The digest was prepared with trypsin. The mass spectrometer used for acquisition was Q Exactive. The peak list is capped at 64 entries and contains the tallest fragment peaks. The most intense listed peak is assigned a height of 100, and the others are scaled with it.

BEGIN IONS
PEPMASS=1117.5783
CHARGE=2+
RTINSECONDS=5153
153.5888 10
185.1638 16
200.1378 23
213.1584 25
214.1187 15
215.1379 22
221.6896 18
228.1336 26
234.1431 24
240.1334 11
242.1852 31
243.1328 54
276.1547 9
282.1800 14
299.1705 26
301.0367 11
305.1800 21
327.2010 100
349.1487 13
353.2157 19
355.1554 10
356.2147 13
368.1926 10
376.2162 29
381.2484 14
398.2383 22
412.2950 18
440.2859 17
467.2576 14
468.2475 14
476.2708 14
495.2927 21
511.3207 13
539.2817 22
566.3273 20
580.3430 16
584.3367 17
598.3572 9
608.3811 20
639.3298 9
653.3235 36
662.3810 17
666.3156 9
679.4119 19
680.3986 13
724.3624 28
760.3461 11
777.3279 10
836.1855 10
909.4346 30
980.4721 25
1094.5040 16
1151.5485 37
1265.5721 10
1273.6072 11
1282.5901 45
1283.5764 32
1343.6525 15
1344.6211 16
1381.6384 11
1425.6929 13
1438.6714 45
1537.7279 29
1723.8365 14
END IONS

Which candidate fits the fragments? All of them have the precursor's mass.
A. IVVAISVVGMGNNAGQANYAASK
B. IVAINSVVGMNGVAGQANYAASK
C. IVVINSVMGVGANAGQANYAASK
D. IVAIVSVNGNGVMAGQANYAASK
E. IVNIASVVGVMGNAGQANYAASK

E, peptide IVNIASVVGVMGNAGQANYAASK. Matched b and y ions: 11 for A, 15 for B, 10 for C, 11 for D and 20 for E.

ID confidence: 99%
Ions assigned: a2 = 185.16 | NI-CO internal = 200.14 | b2 = 213.16 | VN internal = 214.12 | NI internal = 228.13 | y2 = 234.14 | NIA internal = 299.17 | y3 = 305.18 | b3 = 327.20 | ANY internal = 349.15 | y4 = 376.22 | VNIA internal = 398.24 | b4 = 440.29 | b5 = 511.32 | y5 = 539.28 | b6-H2O = 580.34 | b6 = 598.36 | y6 = 653.32 | b7-H2O = 679.41 | b7-NH3 = 680.40 | y7 = 724.36 | y9 = 909.43 | y10 = 980.47 | y11 = 1094.50 | y12 = 1151.55 | y13-NH3 = 1265.57 | y13 = 1282.59 | y14 = 1381.64 | y15 = 1438.67 | y16 = 1537.73 | y18 = 1723.84